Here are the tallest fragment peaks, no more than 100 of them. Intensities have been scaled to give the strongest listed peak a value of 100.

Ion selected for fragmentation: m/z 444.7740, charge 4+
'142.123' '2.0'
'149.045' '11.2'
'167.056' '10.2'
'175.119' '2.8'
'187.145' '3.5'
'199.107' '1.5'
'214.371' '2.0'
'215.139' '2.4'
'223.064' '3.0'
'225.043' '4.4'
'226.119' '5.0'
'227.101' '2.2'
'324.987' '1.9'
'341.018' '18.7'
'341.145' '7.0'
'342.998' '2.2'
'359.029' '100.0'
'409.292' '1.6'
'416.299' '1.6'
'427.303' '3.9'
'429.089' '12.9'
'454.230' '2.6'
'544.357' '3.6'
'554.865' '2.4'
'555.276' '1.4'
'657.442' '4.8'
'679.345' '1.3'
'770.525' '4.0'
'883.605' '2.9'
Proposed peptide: ITPENLPQILLQLKR, 0.90
Modifications: none | Elemental formula: C81H142N22O22 | Calculated mass: 1775.0669 Da | Explained intensity: 13% | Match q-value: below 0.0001 | Precursor neutral mass: 1775.067 Da
Peak labels: 657.44 [y5]; 770.53 [y6]; 544.36 [y4]; 187.15 [a2]; 883.61 [y7]; 175.12 [y1]; 215.14 [b2]; 554.87 [y9 2+]; 416.30 [y3]; 555.28 [b5]

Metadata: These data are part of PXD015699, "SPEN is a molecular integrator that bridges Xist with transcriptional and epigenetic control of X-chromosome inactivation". This sample is of Mus musculus origin. Experimental condition: material: nuclear extract; extract: GFP-trap immunoprecipitate. Protease for the digest: trypsin. Spectra were recorded on Q Exactive HF-X using HCD fragmentation.